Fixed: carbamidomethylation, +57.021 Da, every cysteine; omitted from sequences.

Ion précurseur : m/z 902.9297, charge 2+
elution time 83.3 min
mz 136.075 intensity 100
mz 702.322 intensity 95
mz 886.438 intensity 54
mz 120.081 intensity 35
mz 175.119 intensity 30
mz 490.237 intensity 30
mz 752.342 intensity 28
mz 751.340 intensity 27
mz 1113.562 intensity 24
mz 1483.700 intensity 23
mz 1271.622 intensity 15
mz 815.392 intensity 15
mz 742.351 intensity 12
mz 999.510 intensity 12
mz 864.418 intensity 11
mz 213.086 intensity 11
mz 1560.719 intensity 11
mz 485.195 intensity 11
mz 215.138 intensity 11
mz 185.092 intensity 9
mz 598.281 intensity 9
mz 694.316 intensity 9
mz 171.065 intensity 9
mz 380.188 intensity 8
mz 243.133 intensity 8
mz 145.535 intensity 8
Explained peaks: Y immonium at 136.075; y1 at 175.119; int. PD-CO at 185.092; int. PD at 213.086; int. PDGTN at 485.195; y3 at 490.237; int. PDGTNI at 598.281; y5 at 702.322; y13++ at 742.351; y6 at 815.392; y7 at 886.438; y8 at 999.510; y9 at 1113.562; y11 at 1271.622; y13 at 1483.700
Sequence: ASYPDGTNIAIPDWER
Estimated probability: 0.99
Molecular formula: C80H117N21O27 | Theoretical neutral mass: 1803.8428 Da | Precursor error: +1.1 ppm | Cleavages seen: 9 of 15 | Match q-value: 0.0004 | Residues whose order the peaks leave open: A1-Y3, P4-D5, G6-T7, P12-D13, W14-E15

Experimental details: The sample: organism: Mycobacterium smegmatis; material: cell lysate immunoprecipitate; treatment: anti-FLAG pull-down; time: 12 h growth. Proteins were digested with trypsin. Fragment spectra were generated by HCD and measured on orbitrap.